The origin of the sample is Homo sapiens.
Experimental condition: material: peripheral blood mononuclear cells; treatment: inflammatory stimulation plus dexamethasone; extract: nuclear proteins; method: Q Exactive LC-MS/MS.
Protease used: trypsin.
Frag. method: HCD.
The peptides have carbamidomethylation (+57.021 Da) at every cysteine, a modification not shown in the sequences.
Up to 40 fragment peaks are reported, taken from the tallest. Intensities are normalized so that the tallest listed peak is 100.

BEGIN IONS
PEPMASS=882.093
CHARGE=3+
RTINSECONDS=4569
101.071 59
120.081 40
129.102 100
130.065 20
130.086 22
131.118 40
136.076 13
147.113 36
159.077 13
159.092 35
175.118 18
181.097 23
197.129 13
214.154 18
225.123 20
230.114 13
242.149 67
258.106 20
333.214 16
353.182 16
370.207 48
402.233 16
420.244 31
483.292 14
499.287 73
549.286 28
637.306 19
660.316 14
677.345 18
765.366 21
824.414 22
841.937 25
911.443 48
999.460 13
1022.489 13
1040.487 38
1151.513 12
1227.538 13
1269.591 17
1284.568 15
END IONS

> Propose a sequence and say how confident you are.
IQQLKSEWQSM(+15.99)TQESFQESSVK
Assignment confidence: 99%

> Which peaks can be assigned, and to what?
immonium Q 101.07; immonium F 120.08; y_1-H2O 129.10; y_1-NH3 130.09; y_1 147.11; immonium W 159.09; a_2 214.15; b_2-NH3 225.12; internal-TQ 230.11; b_2 242.15; internal-QE 258.11; y_3 333.21; b_3-NH3 353.18; b_3 370.21; y_4-H2O 402.23; y_4 420.24; b_4 483.29; y_5 549.29; y_6-NH3 660.32; y_6 677.35; y_7 824.41; y_8 911.44; y_9 1040.49; y_10-NH3 1151.51; y_11 1269.59

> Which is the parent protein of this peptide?
SUN domain-containing protein 2 (SUN2, Q9UH99), residues 388 to 409.

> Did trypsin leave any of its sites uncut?
1 altogether: after K5.